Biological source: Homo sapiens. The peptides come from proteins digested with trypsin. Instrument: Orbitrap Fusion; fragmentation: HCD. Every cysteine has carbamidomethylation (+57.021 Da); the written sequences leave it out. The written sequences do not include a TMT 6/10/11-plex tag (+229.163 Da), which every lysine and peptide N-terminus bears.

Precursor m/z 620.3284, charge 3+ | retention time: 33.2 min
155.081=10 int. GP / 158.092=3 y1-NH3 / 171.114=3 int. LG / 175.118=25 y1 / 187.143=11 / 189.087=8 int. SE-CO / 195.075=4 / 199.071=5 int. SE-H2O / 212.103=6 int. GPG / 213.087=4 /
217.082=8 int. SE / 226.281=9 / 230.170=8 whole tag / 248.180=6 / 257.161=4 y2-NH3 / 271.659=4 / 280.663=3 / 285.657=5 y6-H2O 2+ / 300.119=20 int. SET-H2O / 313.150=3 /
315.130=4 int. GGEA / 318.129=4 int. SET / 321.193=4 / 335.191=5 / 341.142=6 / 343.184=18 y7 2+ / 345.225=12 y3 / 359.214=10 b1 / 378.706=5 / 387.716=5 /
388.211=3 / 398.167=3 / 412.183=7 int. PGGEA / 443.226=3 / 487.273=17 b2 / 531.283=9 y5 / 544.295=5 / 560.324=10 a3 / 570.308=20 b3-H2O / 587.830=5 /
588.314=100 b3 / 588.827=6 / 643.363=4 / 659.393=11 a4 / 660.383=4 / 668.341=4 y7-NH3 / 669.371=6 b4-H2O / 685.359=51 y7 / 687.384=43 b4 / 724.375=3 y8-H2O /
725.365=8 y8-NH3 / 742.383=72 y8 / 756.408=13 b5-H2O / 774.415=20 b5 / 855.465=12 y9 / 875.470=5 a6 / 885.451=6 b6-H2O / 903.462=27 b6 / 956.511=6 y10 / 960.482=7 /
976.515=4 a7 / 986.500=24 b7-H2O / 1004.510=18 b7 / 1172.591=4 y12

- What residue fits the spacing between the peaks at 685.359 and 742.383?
  Spacing 57.024 -> glycine (G), residue mass 57.021.

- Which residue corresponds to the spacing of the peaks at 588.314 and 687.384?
  The two peaks differ by 99.070; this matches valine (V), residue mass 99.068.

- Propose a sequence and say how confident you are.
  EQTVSETLGPGGEAVR
Assignment confidence: 0.99
Also possible: -

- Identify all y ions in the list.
  y1, y3, y5, y7, y8, y9, y10 and y12.

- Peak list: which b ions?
  b1, b2, b3, b4, b5, b6 and b7.

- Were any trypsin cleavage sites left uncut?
  No.

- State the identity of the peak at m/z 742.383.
  Identity of m/z 742.383: y8 - the last 8 residues (GPGGEAVR), charge 1+.